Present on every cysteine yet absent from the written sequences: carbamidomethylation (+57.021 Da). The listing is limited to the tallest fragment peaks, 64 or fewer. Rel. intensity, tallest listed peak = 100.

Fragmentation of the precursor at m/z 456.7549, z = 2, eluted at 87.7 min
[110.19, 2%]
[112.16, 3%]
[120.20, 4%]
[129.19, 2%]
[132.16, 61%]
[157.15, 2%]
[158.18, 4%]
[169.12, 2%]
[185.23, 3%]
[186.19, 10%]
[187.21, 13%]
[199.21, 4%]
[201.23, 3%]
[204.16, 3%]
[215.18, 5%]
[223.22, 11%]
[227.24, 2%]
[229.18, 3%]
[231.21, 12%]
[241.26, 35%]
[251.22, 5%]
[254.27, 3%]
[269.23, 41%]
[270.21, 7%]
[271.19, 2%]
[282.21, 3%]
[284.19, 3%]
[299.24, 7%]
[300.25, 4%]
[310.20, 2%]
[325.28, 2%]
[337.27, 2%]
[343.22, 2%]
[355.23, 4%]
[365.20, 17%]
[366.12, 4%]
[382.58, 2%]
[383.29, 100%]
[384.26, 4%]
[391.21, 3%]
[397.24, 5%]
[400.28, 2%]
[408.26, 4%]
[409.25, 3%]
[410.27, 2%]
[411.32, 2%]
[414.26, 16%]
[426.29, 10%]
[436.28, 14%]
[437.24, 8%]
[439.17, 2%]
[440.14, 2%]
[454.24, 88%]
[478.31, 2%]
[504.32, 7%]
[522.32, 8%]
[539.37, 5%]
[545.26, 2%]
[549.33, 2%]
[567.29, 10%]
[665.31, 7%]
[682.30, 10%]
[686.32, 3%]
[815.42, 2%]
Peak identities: 132.16 -> y1 +L, 231.21 -> y2 +V, 269.23 -> b2 +[Delta:H(2)C(2)]-EL, 383.29 -> b3 +N, 454.24 -> b4 +A, 567.29 -> b5 +I, 682.30 -> b6 +D, 251.22 -> b2-H2O, 365.20 -> b3-H2O, 436.28 -> b4-H2O, 549.33 -> b5-H2O, 665.31 -> b6-NH3, 241.26 -> a2, 355.23 -> a3, 426.29 -> a4, 539.37 -> a5, 384.26 -> b3 iso1
Possible sequences:
1) [Delta:H(2)C(2)]-ELNAIDVL | leaning
Neutral mass: 911.495 Da

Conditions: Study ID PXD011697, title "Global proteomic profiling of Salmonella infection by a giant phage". Recorded for this sample: organism: Salmonella enterica serovar Typhimurium; material: cells; medium: M9CA medium with glucose. Proteins were cut into peptides with trypsin. The measurements were made on Orbitrap Fusion Lumos. Low-resolution MS/MS; allow 0.5 m/z on fragment masses.